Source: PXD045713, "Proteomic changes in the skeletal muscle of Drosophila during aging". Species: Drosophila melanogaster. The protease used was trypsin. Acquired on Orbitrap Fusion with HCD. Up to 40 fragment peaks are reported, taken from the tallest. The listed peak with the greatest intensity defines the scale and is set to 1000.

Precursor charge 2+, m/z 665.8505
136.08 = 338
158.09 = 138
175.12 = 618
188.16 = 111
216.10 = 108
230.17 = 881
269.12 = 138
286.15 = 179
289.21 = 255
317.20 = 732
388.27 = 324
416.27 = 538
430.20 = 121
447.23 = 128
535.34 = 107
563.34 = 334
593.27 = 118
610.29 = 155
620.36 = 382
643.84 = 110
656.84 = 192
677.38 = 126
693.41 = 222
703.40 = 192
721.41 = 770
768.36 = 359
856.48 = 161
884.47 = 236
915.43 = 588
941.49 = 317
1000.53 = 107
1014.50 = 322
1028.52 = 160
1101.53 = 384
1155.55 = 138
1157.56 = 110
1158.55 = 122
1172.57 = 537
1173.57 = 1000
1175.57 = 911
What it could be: {"[TMT6plex]-SVFGTYGSQR": "confident, 99%"}
PTMs: a TMT 6/10/11-plex tag on the N-terminus; Elemental formula: C56[13C]4H92N15[15N]O18; Theoretical neutral mass: 1329.6880 Da; Precursor mass error: -1.2 ppm; Share of listed intensity explained: 71%; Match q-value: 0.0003; Source protein: CDK5RAP3 protein homolog (CG30291, Q95SK3); Location: 83-92; Species: Drosophila melanogaster; Neutral mass: 1329.686 Da; Stretches of unproven order: none
Fragment annotation:
y1 175.12
y4 447.23
y5 610.29
y7 768.36
y8 915.43
y9 1014.50
b1 317.20
b2 416.27
b3 563.34
b4 620.36
b5 721.41
b6 884.47
b7 941.49
b8 1028.52
y1-17 158.09
y2-17 286.15
y4-17 430.20
y5-17 593.27
b5-18 703.40
a1 289.21
a2 388.27
a3 535.34
a5 693.41
a6 856.48
a8 1000.53
parent-18^2 656.84
int SQ 216.10
Y immonium 136.08
whole tag 230.17